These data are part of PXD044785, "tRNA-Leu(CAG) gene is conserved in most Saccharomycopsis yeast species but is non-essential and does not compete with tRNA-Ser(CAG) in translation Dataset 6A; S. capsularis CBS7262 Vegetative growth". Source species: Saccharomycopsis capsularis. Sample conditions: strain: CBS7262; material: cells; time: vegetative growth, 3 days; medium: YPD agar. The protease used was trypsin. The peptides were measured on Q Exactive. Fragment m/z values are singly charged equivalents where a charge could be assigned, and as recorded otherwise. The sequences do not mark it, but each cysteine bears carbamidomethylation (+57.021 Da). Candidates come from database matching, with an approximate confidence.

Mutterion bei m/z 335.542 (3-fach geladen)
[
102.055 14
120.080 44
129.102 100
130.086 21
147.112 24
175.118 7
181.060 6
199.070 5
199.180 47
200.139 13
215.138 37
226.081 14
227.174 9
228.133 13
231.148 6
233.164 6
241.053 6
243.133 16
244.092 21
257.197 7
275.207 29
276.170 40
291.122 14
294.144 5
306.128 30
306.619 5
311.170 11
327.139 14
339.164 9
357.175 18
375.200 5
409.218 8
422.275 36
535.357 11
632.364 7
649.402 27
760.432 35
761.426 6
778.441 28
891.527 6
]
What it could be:
1. LIQVEKFK	0.70
2. LLQKVFEK	0.20
Measured neutral mass: 1003.604 Da
Peaks accounted for (first sequence): 147.112 y1 | 422.275 y3 | 778.441 y6 | 891.527 y7 | 227.174 b2 | 129.102 y1-H2O | 130.086 y1-NH3 | 276.170 y2-H2O | 760.432 y6-H2O | 199.180 a2 | 339.164 internal QVE-H2O | 357.175 internal QVE | 102.055 immonium E | 120.080 immonium F